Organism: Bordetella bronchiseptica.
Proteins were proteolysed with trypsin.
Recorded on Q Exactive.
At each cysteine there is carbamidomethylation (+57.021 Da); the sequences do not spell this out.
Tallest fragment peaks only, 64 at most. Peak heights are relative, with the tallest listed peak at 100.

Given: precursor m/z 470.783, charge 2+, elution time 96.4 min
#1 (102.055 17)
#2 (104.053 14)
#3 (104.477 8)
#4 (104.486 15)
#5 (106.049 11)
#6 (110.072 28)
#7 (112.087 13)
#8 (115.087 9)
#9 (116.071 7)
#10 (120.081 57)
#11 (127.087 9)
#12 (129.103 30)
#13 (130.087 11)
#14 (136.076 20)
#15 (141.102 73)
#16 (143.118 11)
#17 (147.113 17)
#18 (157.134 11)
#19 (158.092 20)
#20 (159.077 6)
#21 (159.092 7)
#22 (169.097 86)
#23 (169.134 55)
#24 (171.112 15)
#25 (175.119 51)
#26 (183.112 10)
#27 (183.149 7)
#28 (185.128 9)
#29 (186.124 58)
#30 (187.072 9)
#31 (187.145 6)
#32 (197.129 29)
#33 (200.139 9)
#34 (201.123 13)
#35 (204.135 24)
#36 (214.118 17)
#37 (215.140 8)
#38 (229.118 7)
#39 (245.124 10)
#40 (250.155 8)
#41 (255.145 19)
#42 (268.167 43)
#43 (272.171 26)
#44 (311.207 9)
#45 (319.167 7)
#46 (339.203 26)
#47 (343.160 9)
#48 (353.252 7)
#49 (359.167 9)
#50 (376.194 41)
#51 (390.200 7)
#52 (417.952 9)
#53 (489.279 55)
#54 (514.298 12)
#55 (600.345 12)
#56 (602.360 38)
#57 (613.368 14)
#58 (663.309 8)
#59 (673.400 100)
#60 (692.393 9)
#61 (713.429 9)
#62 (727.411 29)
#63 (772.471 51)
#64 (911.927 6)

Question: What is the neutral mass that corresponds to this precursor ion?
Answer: 939.551 Da. Working: subtract the proton mass 1.00728 from the m/z, then multiply by 2.

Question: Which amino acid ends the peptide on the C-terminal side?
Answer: R, arginine.

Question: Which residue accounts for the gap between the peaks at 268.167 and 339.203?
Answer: The spacing comes out at 71.036. That corresponds to alanine (A), residue mass 71.037.

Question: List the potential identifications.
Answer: APVAILGGSR, probability 99%

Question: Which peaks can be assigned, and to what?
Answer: 112.087: immonium R-NH3; 141.102: a2; 143.118: int. VA-CO; 157.134: int. AI-CO; 158.092: y1-NH3; 169.097: b2; 169.134: int. PV-CO; 171.112: int. VA; 175.119: y1; 185.128: int. AI; 197.129: int. PV; 245.124: y2-NH3; 250.155: b3-H2O; 268.167: b3; 311.207: a4; 339.203: b4; 359.167: y4-NH3; 376.194: y4; 489.279: y5; 602.360: y6; 673.400: y7; 772.471: y8

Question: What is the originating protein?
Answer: Thiamine pyrophosphate enzyme, N-terminal TPP binding domain protein (L490_1198, A0ABR4RBB1), residues 209 to 218.

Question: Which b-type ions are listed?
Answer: b2, b3 and b4.

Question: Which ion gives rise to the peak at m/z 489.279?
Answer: The peak at m/z 489.279 is assigned to y5, which represents the last 5 residues (LGGSR), charge 1+.

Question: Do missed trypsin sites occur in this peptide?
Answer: Missed sites: 0.